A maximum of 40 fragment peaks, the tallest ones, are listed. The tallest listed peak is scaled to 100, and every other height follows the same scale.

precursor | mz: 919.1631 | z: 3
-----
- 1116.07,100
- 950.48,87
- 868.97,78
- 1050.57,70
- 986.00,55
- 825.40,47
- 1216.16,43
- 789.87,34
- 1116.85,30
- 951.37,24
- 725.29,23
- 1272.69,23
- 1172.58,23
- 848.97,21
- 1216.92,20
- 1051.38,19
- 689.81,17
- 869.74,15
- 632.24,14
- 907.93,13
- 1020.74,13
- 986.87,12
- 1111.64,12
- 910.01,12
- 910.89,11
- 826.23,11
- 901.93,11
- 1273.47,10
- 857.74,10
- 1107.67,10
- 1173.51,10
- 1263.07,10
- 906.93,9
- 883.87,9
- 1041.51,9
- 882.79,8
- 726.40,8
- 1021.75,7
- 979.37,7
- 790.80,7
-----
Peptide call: VLLSLMEAYSAEADPAVLGHLITVSR - very likely, 90%
Chemical formula: C123H203N31O38S
Theoretical neutral mass: 2754.4626 Da
Precursor error: +1.8 ppm
Explained intensity: 43%
Bonds covered: 8 of 25
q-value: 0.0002
Neutral mass: 2754.467 Da
Stretches of unproven order: V1-S4, L5-E7, A13-G19, H20-R26
Assignments: 689.81 (b13 2+ or y13 2+), 725.29 (y14 2+), 789.87 (y15 2+), 825.40 (y7), 826.23 (y7 iso1), 868.97 (y17 2+), 950.48 (y18 2+), 986.00 (y19 2+), 1020.74 (b9), 1021.75 (b9 iso1), 1107.67 (b10), 1172.58 (y22 2+)

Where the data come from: The sample was sourced from Selaginella moellendorffii. The sample: run type: fraction series; material: green tissue; extract: native protein extract, size exclusion chromatography; fraction: SEC fraction 23. Proteins were cut into peptides with trypsin. Which instrument? Orbitrap Fusion Lumos. Fragment masses are of low resolution, good to about 0.5 m/z.